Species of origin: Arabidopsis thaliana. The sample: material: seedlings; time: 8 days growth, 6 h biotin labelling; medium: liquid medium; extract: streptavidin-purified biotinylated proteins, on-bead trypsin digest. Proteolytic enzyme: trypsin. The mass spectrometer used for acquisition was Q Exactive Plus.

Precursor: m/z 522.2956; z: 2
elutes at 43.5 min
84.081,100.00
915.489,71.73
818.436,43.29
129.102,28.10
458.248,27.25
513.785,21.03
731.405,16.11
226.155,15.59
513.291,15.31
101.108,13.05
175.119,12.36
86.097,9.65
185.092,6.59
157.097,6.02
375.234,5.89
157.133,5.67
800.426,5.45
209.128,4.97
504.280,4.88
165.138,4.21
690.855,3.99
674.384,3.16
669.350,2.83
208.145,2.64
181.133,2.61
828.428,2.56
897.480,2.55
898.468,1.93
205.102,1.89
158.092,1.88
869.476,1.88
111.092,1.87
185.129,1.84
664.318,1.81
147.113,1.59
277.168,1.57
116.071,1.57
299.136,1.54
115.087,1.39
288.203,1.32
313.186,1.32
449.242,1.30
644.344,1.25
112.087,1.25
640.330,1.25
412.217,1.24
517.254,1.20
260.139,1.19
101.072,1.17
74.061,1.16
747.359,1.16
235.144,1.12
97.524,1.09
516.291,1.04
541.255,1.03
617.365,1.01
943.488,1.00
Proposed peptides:
#1 KPSGGIESLR (prob. 99%)
Share of listed intensity explained: 84% | Bond coverage: 9 of 9 | Residues the ladder does not order: none
Peak annotations:
  175.119 y1
  288.203 y2
  375.234 y3
  504.280 y4
  617.365 y5
  674.384 y6
  731.405 y7
  818.436 y8
  915.489 y9
  458.248 y9^2+
  226.155 b2
  313.186 b3
  669.350 b7
  869.476 b9
  158.092 y1-NH3
  800.426 y8-H2O
  897.480 y9-H2O
  898.468 y9-NH3
  449.242 y9-H2O^2+
  208.145 b2-H2O
  209.128 b2-NH3
  101.108 a1
  513.291 parent-H2O^2+
  513.785 parent-NH3^2+
  157.097 int(PS-CO)
  185.092 int(PS)
  299.136 int(PSGG)
  412.217 int(PSGGI)
  84.081 imm K-NH3
  86.097 imm L/I
  112.087 imm R-NH3